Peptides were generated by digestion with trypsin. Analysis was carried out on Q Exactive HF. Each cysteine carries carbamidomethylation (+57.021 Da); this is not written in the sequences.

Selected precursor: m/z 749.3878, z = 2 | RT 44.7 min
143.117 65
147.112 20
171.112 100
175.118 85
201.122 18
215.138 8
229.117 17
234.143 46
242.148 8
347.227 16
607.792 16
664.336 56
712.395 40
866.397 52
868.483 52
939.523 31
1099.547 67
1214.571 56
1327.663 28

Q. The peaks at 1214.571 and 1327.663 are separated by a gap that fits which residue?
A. The step is 113.092; leucine or isoleucine (L/I) has residue mass 113.084 and matches it.

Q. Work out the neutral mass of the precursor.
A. Mass (neutral) 1496.761 Da, computed as (m/z − 1.00728) × 2.

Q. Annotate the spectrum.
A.
171.112  b2
1099.547  y10
143.117  a2
1214.571  y11
664.336  y12^2+
868.483  y8
234.143  y2
712.395  y6
939.523  y9
1327.663  y12
147.112  y1
201.122  internal LS
229.117  internal LD
347.227  y3
607.792  y11^2+

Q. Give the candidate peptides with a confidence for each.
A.
#1 AVLDCAGVHDILSK [99%]

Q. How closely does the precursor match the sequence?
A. Error in ppm: -3.1 (calculated m/z 749.3901).

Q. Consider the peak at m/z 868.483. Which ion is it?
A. m/z 868.483 is labelled y8, which refers to the last 8 residues (GVHDILSK), charge 1+.

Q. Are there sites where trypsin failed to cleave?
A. Missed cleavages: none.